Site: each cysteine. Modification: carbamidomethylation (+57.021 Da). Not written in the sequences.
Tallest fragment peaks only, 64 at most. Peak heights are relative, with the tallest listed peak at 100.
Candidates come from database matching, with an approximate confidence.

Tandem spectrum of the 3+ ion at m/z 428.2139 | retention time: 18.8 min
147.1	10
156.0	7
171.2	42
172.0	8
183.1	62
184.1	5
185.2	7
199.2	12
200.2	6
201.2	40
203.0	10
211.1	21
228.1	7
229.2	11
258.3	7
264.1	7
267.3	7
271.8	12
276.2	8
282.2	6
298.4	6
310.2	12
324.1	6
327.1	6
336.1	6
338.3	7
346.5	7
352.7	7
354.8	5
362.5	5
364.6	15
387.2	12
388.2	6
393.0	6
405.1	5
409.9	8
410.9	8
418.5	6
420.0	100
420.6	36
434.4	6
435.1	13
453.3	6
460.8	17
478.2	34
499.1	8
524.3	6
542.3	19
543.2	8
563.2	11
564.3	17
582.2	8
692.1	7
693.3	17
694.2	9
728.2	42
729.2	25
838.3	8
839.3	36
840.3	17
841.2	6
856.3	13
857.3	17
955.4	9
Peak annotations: y(1) +K 147.1 | y(2) +E 276.2 | y(3) +E 405.1 | y(3)²⁺ 203.0 | y(4) +H 542.3 | y(4)²⁺ 271.8 | y(5)²⁺ +E 336.1 | y(6) +G 728.2 | y(6)²⁺ 364.6 | y(7) +Q 856.3 | y(8) +V 955.4 | y(8)²⁺ 478.2 | b(2) +EV 229.2 | y(3)-H2O 387.2 | y(4)-H2O 524.3 | b(2)-H2O 211.1 | b(3)-H2O 310.2 | a(2) 201.2 | y(4) iso1 543.2 | y(6) iso1 729.2
Rank 1: EVVVQGEHEEK, probability 0.99
Elemental formula: C54H87N15O21
Monoisotopic mass: 1281.6201 Da
Mass error: -0.2 ppm
Intensity explained: 34%
Bond coverage: 9 of 10
Protein match: DNA-directed RNA polymerase subunit beta' (rpoC, D6GQ34)
Location: 963-973
Protein's organism: Filifactor alocis
Precursor neutral mass: 1281.620 Da
Stretches of unproven order: E1-V2

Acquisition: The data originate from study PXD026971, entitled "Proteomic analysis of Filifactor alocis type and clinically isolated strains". In terms of species, the sample is from Filifactor alocis. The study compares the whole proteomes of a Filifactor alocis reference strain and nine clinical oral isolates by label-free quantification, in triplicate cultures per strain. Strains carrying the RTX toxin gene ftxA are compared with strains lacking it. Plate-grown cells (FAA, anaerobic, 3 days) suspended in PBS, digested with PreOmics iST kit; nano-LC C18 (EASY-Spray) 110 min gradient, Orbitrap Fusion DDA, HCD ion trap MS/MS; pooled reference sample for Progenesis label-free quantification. Experimental condition: material: cells; medium: fastidious anaerobe agar; time: 3 days; extract: tryptic digest (PreOmics iST). Enzymatic digestion was performed using trypsin. Setup: Orbitrap Fusion, HCD. Fragment tolerance: 0.5 m/z.